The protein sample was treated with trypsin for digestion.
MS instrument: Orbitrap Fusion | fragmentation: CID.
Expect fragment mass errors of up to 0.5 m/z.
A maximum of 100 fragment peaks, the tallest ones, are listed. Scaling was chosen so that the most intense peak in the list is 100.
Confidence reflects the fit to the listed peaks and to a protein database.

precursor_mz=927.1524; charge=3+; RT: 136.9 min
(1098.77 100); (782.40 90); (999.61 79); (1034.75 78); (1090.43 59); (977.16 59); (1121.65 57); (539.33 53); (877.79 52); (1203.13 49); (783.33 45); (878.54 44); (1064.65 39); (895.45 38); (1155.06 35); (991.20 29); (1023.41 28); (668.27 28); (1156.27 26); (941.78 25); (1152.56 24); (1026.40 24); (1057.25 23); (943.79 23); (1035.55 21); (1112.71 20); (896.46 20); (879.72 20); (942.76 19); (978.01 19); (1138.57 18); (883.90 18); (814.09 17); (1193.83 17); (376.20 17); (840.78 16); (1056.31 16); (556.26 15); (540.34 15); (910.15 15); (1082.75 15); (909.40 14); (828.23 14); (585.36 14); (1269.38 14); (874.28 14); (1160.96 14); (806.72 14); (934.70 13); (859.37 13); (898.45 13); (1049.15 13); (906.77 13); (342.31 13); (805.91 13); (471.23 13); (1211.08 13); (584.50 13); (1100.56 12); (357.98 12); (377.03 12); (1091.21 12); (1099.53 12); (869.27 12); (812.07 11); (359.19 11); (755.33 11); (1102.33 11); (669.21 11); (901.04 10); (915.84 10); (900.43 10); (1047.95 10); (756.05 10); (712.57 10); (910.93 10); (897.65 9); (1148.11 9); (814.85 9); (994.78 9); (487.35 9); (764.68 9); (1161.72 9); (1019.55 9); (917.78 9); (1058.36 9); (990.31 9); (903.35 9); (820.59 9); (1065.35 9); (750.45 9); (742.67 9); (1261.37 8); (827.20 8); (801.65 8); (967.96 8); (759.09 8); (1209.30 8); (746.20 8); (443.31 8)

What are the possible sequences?
LEDLLQDAQDEK[TMT6plex]EQLNEYK[TMT6plex] - 0.99

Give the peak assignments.
ion	m/z
y1	376.20
a4	443.31
b4	471.23
y2	539.33
y2 M+1	540.34
y3	668.27
y3 M+1	669.21
y4	782.40
y4 M+1	783.33
y10^2	877.79
y5	895.45
y5 M+1	896.46
b8	898.45
y12^2	977.16
b15^2	999.61
b9	1026.40
y13^2	1034.75
y14^2	1098.77
y7	1152.56
y15^2	1155.06
y17^2	1269.38

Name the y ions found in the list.
y1, y2, y3, y4, y5, y7, y10, y12, y13, y14, y15 and y17.